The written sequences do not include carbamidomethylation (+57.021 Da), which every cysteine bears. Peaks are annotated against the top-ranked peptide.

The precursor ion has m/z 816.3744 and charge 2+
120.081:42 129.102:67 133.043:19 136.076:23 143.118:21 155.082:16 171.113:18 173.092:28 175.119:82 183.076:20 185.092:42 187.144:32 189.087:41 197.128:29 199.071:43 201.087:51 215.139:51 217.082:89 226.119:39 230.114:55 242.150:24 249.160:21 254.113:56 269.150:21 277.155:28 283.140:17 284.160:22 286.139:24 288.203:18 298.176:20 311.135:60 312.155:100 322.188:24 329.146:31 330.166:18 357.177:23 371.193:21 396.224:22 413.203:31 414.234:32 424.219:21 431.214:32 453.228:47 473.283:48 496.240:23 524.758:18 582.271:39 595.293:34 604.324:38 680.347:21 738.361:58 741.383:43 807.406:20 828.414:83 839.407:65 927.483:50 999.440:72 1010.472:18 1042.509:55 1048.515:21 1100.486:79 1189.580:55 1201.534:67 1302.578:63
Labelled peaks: 175.119 [y1 +R]; 322.188 [y2 +F]; 453.228 [y3 +M]; 582.271 [y4 +E]; 738.361 [y6 +GV]; 839.407 [y7 +T]; 999.440 [y8 +C]; 1100.486 [y9 +T]; 1201.534 [y10 +T]; 1302.578 [y11 +T]; 217.082 [b2 +DT]; 330.166 [b3 +I]; 431.214 [b4 +T]; 199.071 [b2-H2O]; 312.155 [b3-H2O]; 413.203 [b4-H2O]; 189.087 [a2]; 286.139 [int GVE]; 120.081 [imm. F]; 133.043 [imm. C(cam)]
Plausible peptides: {"DTITTTCTGVEMFR": 0.99}
PTMs: only the fixed ones; Theoretical neutral mass: 1630.7331 Da; Precursor error: +0.7 ppm; Intensity explained: 42%; Cleavages seen: 11 of 13; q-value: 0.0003; Neutral mass: 1630.734 Da; Residues whose order the peaks leave open: D1-T2, G9-V10
Probably co-isolated: EAAGLFDVSHMGQLR [z=2] - 201.087 [b2]; 288.203 [y2]; 329.146 [b4]; 473.283 [y4]; 604.324 [y5]; 741.383 [y6]; 828.414 [y7]; 927.483 [y8]; 1042.509 [y9]; 1189.580 [y10]

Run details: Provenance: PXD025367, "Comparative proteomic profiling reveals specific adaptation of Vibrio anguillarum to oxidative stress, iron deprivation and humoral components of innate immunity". Species sampled: Vibrio anguillarum. The proteins had been digested by trypsin. MS instrument: Q Exactive | fragmentation: HCD.